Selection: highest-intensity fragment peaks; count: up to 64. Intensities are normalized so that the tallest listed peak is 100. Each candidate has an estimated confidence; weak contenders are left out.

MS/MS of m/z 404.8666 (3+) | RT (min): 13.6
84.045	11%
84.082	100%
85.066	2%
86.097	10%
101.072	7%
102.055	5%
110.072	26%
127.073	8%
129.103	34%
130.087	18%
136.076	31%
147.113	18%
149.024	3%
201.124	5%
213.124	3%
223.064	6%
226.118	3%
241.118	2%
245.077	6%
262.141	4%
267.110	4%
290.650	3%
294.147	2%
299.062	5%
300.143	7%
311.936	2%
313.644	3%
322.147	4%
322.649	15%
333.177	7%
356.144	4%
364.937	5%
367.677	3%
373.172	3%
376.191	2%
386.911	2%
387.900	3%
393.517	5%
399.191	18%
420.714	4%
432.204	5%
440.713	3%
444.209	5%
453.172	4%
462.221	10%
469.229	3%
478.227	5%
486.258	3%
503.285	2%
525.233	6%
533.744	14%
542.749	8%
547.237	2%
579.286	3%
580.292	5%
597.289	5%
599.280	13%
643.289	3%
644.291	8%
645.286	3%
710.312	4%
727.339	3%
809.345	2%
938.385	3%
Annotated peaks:
- 147.11: y(1)+
- 262.14: y(2)+
- 333.18: y(3)+
- 462.22: y(4)+
- 599.28: y(5)+
- 300.14: y(5)++
- 727.34: y(6)+
- 420.71: y(7)++
- 478.23: y(8)++
- 542.75: y(9)++
- 373.17: b(3)+
- 486.26: b(4)+
- 376.19: b(6)++
- 440.71: b(7)++
- 533.74: b(9)++
- 129.10: y(1)-H2O+
- 130.09: y(1)-NH3+
- 444.21: y(4)-H2O+
- 710.31: y(6)-NH3+
- 241.12: b(2)-NH3+
- 356.14: b(3)-NH3+
- 469.23: b(4)-NH3+
- 597.29: b(5)-NH3+
- 367.68: b(6)-NH3++
- 432.20: b(7)-NH3++
- 525.23: b(9)-NH3++
- 399.19: prec-NH3+++
- 245.08: ED internal
- 267.11: HE internal
- 453.17: HEAD internal
- 84.05: E-H2O immonium
- 84.08: K-NH3 immonium
- 86.10: L/I immonium
- 101.07: Q immonium
- 102.06: E immonium
- 110.07: H immonium
Candidate: KEDIQHEADK
Confidence in the match: 0.99
Mods: none
Elemental formula: C50H81N15O20
Calculated monoisotopic mass: 1211.5782 Da
Precursor error: -0.2 ppm
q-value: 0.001
Observed mass: 1211.578 Da
Residues the ladder does not order: none

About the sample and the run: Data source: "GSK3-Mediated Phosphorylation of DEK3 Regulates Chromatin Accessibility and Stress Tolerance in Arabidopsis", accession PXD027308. In terms of species, the sample is from Arabidopsis thaliana. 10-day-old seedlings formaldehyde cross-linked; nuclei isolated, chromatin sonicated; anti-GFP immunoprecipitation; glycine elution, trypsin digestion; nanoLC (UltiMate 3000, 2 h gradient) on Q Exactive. The peptides result from digestion with trypsin. Instrument = Q Exactive; fragmentation = HCD.